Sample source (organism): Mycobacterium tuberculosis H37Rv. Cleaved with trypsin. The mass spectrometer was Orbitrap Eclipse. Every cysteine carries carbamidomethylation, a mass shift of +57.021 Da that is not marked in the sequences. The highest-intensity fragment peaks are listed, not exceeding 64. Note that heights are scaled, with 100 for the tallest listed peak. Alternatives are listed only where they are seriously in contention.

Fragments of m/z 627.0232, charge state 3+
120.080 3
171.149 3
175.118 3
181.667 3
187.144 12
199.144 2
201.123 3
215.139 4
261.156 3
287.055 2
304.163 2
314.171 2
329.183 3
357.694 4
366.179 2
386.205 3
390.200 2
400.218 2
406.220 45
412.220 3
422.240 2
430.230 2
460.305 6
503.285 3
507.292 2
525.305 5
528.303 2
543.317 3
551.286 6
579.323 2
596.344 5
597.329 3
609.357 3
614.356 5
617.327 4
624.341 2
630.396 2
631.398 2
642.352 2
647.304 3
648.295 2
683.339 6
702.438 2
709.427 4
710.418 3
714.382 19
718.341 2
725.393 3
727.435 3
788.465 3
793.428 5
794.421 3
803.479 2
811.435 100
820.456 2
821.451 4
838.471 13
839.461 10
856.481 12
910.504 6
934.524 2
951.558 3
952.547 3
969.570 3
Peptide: TLNTIALELVPPNLEGGK
Estimated confidence: firm
Modifications: none; Mass error: +0.8 ppm; Share of listed intensity explained: 78%; Cleavages seen: 14 of 17; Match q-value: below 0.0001; Species: Mycobacterium tuberculosis; Precursor neutral mass: 1878.048 Da; Residues the ladder does not order: T1-L2, G16-K18
What each peak is: y3 at 261.156, y4 at 390.200, y5 at 503.285, y6 at 617.327, y7 at 714.382, y7(2+) at 357.694, y8 at 811.435, y8(2+) at 406.220, y9 at 910.504, b2 at 215.139, b3 at 329.183, b4 at 430.230, b5 at 543.317, b6 at 614.356, b7 at 727.435, b8 at 856.481, b9 at 969.570, y8-H2O at 793.428, b4-H2O at 412.220, b5-H2O at 525.305, b6-H2O at 596.344, b6-NH3 at 597.329, b7-H2O at 709.427, b7-NH3 at 710.418, b8-H2O at 838.471, b8-NH3 at 839.461, b9-H2O at 951.558, b9-NH3 at 952.547, a2 at 187.144, int ALE at 314.171, int NTIA at 400.218, int PPNL at 422.240, int PPNLE at 551.286